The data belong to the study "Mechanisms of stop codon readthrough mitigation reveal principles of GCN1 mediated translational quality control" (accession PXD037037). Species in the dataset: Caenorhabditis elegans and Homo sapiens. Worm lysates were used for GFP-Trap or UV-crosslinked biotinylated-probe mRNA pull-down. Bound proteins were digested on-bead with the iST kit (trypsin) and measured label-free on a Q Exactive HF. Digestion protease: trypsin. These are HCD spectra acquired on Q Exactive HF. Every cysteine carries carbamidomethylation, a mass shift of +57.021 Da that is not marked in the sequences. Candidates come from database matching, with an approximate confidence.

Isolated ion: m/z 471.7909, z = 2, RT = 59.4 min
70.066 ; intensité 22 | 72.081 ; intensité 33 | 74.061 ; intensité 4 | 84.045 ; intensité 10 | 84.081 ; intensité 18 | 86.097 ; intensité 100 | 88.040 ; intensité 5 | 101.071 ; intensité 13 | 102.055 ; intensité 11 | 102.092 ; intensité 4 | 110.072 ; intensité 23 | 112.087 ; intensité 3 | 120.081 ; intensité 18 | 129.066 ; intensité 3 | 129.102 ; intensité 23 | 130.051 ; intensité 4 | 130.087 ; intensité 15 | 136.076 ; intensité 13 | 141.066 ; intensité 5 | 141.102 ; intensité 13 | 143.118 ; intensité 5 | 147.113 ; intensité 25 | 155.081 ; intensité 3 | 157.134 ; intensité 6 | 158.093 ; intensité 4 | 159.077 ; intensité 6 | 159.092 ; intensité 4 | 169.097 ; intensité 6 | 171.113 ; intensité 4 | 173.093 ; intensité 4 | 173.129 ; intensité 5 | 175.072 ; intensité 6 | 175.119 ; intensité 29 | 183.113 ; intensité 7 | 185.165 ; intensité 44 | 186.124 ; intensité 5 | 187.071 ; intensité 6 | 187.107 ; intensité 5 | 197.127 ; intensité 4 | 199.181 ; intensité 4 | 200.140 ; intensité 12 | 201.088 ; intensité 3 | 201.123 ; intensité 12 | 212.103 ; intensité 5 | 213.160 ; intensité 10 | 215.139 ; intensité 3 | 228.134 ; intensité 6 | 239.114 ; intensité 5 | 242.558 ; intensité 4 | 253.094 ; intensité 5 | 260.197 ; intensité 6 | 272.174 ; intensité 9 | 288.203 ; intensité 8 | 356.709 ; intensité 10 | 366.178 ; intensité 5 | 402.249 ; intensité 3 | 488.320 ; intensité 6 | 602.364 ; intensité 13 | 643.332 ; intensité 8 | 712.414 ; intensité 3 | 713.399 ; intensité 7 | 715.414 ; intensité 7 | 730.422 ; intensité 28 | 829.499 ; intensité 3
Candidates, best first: {"LVQNSLIR": "99%"}
Modified residues: none
Molecular formula: C41H75N13O12
Theoretical neutral mass: 941.5658 Da
Precursor error: +1.5 ppm
Share of listed intensity explained: 52%
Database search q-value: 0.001
Taxon: Caenorhabditis elegans
Measured neutral mass: 941.567 Da
Order not shown by the fragments: L1-V2, S5-L6
Annotation:
175.119,y1
288.203,y2
488.320,y4
602.364,y5
730.422,y6
213.160,b2
158.093,y1-NH3
712.414,y6-H2O
713.399,y6-NH3
356.709,y6-H2O++
185.165,a2
173.129,int. SL-CO
183.113,int. SL-H2O
200.140,int. VQ-CO
201.123,int. SL
228.134,int. VQ
72.081,V immonium
84.045,Q-NH3 immonium
86.097,L/I immonium
101.071,Q immonium
112.087,R-NH3 immonium